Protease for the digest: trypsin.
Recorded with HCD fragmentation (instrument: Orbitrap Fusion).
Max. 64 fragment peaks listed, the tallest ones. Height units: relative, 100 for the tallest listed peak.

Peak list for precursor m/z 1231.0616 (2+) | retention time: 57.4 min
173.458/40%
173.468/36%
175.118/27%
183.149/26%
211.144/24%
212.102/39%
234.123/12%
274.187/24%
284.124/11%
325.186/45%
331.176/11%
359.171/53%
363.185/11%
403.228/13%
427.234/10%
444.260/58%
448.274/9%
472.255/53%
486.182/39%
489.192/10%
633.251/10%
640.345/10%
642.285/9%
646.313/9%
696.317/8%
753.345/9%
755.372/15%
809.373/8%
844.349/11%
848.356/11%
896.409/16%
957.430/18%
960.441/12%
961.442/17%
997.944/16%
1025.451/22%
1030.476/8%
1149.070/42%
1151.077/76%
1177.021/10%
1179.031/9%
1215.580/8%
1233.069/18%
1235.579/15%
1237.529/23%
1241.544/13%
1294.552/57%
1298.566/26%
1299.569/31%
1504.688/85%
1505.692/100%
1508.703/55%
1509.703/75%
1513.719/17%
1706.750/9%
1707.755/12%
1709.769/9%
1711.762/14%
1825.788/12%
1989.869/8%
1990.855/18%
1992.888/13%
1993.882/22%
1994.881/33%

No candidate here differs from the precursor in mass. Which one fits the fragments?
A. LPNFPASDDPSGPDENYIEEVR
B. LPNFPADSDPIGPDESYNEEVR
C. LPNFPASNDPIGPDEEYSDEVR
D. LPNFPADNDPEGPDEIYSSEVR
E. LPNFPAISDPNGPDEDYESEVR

Chosen: B (LPNFPADSDPIGPDESYNEEVR). Series b and y, matched ions: 10 for A, 18 for B, 10 for C, 10 for D and 8 for E.

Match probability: 0.99
Fragment matches: 175.118 y1 | 183.149 a2 | 211.144 b2 | 274.187 y2 | 284.124 int(PAD) | 325.186 b3 | 359.171 int(PNF) | 403.228 y3 | 444.260 a4 | 472.255 b4 | 486.182 int(PADSD) | 640.345 b6 | 642.285 int(PNFPAD) | 646.313 y5 | 755.372 b7 | 809.373 y6 | 896.409 y7 | 957.430 b9 | 1025.451 y8 | 1237.529 y10 | 1294.552 y11 | 1504.688 y13 | 1505.692 y13 M+1 | 1706.750 y15 | 1707.755 y15 M+1 | 1989.869 y18 | 1990.855 y18 M+1